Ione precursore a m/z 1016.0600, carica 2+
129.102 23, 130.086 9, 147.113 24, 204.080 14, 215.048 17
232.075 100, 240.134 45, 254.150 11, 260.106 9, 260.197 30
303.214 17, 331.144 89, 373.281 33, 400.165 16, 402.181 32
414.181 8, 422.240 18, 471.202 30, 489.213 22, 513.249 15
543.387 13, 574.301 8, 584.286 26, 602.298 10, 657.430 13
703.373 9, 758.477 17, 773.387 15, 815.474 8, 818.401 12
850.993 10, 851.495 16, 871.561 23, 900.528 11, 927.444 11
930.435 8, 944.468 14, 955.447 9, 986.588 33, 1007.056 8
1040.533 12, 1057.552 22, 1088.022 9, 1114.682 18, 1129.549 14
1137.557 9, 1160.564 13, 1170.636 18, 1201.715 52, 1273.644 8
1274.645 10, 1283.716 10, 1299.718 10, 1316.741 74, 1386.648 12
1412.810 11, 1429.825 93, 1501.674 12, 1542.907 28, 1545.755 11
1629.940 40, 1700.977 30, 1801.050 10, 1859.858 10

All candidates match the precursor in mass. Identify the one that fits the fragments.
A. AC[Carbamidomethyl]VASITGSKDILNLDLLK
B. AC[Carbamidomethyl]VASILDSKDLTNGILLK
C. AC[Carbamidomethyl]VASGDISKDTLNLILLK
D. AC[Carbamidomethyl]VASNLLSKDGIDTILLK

B (AC[Carbamidomethyl]VASILDSKDLTNGILLK).

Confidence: 99%
Assigned peaks:
  232.08 b2
  1429.83 y13
  331.14 b3
  1316.74 y12
  1201.72 y11
  1629.94 y15
  373.28 y3
  986.59 y9
  402.18 b4
  260.20 y2
  1700.98 y16
  471.20 b5-H2O
  1542.91 y14
  584.29 b6-H2O
  147.11 y1
  129.10 y1-H2O
  871.56 y8
  489.21 b5
  1114.68 y10
  758.48 y7
  851.50 y16(2+)+i
  773.39 b15(2+)
  204.08 a2
  543.39 y5
  1160.56 b11
  657.43 y6
  900.53 y17(2+)
  1412.81 y13-NH3
  1545.76 b15
  602.30 b6
  1274.65 b12+i
  850.99 y16(2+)
  1299.72 y12-NH3
  130.09 y1-NH3
  260.11 internal C[Carbamidomethyl]V
  815.47 y15(2+)
  1007.06 precursor-H2O(2+)
  1273.64 b12
  574.30 a6